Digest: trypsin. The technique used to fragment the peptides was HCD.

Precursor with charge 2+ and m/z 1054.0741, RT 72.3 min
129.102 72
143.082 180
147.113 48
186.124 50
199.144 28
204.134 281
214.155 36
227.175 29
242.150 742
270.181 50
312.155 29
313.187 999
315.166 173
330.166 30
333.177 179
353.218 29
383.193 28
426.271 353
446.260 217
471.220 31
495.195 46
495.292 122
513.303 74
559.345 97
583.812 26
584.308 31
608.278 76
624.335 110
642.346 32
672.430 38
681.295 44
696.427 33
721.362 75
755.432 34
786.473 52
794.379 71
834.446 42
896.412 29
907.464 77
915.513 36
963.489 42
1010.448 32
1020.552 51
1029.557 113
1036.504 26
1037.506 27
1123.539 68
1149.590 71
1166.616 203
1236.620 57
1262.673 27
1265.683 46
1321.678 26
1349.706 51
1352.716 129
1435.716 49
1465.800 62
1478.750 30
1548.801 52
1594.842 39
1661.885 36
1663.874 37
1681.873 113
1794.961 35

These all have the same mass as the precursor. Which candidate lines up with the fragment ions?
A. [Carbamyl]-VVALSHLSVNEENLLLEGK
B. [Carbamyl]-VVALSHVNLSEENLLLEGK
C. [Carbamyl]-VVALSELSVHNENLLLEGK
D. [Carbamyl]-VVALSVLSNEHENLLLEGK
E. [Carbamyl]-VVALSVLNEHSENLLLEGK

Option C: [Carbamyl]-VVALSELSVHNENLLLEGK.

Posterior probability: 0.99
Ions assigned:
147.113 → y1+
204.134 → y2+
333.177 → y3+
446.260 → y4+
559.345 → y5+
672.430 → y6+
786.473 → y7+
915.513 → y8+
1029.557 → y9+
1166.616 → y10+
583.812 → y10++
1265.683 → y11+
1352.716 → y12+
1465.800 → y13+
1594.842 → y14+
1681.873 → y15+
1794.961 → y16+
143.082 → b1+
242.150 → b2+
313.187 → b3+
426.271 → b4+
513.303 → b5+
642.346 → b6+
755.432 → b7+
1321.678 → b12+
1435.716 → b13+
1548.801 → b14+
1661.885 → b15+
129.102 → y1-H2O+
186.124 → y2-H2O+
315.166 → y3-H2O+
1149.590 → y10-NH3+
1663.874 → y15-H2O+
495.292 → b5-H2O+
624.335 → b6-H2O+
214.155 → a2+
227.175 → internal LL
312.155 → internal LSE-H2O
330.166 → internal LSE
471.220 → internal NENL
495.195 → internal HNEN
584.308 → y10++ 13C